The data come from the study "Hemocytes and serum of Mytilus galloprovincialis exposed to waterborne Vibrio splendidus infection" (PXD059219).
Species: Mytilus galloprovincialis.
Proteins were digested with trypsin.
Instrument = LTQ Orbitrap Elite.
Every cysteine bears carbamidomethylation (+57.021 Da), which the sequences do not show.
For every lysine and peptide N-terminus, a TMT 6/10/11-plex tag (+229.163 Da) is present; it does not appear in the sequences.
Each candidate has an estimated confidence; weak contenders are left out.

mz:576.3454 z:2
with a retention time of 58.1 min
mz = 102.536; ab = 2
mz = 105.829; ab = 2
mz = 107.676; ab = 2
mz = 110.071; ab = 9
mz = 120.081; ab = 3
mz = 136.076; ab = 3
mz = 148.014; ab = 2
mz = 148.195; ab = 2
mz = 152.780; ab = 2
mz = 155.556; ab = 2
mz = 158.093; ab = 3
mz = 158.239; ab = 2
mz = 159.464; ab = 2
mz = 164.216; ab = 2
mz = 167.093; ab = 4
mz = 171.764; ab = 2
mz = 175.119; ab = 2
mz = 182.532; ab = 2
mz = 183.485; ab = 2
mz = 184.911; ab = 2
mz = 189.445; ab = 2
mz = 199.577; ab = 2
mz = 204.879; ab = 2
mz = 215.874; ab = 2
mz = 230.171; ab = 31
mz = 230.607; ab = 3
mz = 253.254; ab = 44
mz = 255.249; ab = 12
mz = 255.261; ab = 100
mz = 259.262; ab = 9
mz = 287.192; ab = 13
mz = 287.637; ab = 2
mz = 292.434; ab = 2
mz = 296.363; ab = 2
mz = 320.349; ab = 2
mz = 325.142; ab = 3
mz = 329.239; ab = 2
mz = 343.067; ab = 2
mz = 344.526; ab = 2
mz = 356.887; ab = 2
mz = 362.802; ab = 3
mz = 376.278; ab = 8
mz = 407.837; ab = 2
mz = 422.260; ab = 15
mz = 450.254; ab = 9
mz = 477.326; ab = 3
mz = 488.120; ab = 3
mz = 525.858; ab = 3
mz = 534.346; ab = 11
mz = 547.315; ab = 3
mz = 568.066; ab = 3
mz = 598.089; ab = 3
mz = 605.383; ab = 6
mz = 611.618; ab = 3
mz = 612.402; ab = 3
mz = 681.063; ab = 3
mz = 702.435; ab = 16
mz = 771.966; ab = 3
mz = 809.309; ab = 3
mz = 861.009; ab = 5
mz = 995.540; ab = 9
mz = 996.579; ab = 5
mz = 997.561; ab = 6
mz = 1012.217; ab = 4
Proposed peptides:
1. GYPAGTK, almost certain
Mods: only the fixed ones | Calculated monoisotopic mass: 1150.6752 Da | Precursor error: +0.9 ppm | Bonds covered: 6 of 6 | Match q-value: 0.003 | Precursor neutral mass: 1150.676 Da
Peak labels: imm Y = 136.076, intact tag = 230.171, b1 = 287.192, y1 = 376.278, a2 = 422.260, b2 = 450.254, y2 = 477.326, y3 = 534.346, b3 = 547.315, y4 = 605.383, y5 = 702.435